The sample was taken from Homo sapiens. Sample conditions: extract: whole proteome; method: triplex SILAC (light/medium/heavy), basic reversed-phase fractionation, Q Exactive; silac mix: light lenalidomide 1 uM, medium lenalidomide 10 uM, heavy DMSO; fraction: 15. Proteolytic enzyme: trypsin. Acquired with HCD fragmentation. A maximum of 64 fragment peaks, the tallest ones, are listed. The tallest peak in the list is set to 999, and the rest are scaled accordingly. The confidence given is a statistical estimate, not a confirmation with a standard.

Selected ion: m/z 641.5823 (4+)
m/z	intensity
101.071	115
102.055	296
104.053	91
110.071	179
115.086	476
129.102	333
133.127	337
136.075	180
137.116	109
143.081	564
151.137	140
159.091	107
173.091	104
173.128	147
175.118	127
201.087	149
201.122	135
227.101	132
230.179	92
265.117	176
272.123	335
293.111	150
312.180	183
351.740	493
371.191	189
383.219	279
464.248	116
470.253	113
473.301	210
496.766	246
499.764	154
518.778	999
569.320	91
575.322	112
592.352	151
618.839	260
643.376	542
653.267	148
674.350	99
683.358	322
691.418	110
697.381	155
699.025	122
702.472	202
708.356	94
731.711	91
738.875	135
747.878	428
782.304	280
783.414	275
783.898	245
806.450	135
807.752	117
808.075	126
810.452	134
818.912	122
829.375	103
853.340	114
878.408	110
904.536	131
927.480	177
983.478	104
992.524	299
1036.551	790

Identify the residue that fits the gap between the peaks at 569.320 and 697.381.
Spacing 128.061 -> glutamine (Q), residue mass 128.059.

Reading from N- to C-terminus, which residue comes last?
Arginine (R).

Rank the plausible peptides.
AAEVVKNTNAAEESLPEIQKEHR
Chance of being right: 99%

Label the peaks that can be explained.
y1 at 175.118, y2 at 312.180, y4 at 569.320, y5 at 697.381, y6 at 810.452, y8 at 1036.551, y8^2+ at 518.778, y9^2+ at 575.322, y10^2+ at 618.839, y11^2+ at 683.358, y12^2+ at 747.878, y13^2+ at 783.414, y14^2+ at 818.912, y17^2+ at 983.478, y19^3+ at 731.711, y21^3+ at 807.752, b2 at 143.081, b3 at 272.123, b4 at 371.191, b5 at 470.253, b9 at 927.480, b9^2+ at 464.248, b10^2+ at 499.764, y11-H2O^2+ at 674.350, y12-H2O^2+ at 738.875, a2 at 115.086, AE-CO internal at 173.091, SL-CO internal at 173.128, AE internal at 201.087, SL internal at 201.122, PE internal at 227.101, immonium Q at 101.071, immonium E at 102.055, immonium H at 110.071

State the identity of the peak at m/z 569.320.
m/z 569.320: y4, the last 4 residues (KEHR), charge 1+.

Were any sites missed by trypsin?
2 found, after K6 and K20.

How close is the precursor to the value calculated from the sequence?
Calculated m/z: 641.5832; error: -1.4 ppm.

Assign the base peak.
At m/z 518.778: y8^2+, corresponding to the last 8 residues (PEIQKEHR), charge 2+.